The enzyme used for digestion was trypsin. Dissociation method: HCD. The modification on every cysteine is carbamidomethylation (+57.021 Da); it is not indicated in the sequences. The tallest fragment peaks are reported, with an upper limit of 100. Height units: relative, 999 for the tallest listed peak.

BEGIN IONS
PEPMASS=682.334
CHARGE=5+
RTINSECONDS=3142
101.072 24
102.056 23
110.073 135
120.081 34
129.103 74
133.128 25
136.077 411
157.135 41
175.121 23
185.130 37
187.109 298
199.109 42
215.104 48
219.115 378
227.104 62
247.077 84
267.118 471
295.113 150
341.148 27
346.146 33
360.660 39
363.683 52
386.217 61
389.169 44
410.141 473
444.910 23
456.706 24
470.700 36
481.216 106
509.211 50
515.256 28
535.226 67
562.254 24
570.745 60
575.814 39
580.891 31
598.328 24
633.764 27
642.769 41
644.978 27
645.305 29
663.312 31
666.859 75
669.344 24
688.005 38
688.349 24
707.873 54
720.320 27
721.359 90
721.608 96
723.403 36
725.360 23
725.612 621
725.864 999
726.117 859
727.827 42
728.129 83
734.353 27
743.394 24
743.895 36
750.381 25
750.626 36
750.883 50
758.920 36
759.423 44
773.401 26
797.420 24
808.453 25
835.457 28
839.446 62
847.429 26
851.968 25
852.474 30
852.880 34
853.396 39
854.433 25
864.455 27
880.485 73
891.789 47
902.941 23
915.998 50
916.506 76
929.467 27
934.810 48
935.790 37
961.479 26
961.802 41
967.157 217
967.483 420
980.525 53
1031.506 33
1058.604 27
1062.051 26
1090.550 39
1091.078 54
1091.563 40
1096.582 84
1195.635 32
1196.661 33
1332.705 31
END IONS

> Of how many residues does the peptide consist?
30 residues long.

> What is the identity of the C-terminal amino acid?
Arginine [R].

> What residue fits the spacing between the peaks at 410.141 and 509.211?
Subtraction gives 99.070, which matches the residue mass of valine (V) (99.068).

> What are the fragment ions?
101.07 -> immonium Q | 102.06 -> immonium E | 110.07 -> immonium H | 136.08 -> immonium Y | 175.12 -> y1+ | 267.12 -> a2+ | 295.11 -> b2+ | 341.15 -> internal PEN | 346.15 -> internal MDV | 363.68 -> y6++ | 386.22 -> y3+ | 410.14 -> b3+ | 444.91 -> y11+++ | 481.22 -> a4+ | 509.21 -> b4+ | 515.26 -> y4+ | 598.33 -> y10++ | 666.86 -> y11++ | 723.40 -> y12++ | 758.92 -> y13++ | 759.42 -> y13++ 13C | 808.45 -> y14++ | 839.45 -> y7+ | 851.97 -> y15++ | 852.47 -> y15++ 13C | 880.49 -> y16++ | 891.79 -> y24+++ | 916.00 -> y17++ | 916.51 -> y17++ 13C | 934.81 -> y25+++ | 967.16 -> y26+++ | 967.48 -> y26+++ 13C | 980.53 -> y18++ | 1062.05 -> y19++ | 1090.55 -> y20++ | 1096.58 -> y9+ | 1195.64 -> y10+ | 1332.71 -> y11+

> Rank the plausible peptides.
YMDVPENNQHGYEAGSVALHVEKLPNEPNR 99%

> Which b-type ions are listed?
b2, b3 and b4.

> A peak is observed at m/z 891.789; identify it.
For m/z 891.789, the assignment is y24+++: the last 24 residues (NNQHGYEAGSVALHVEKLPNEPNR), charge 3+.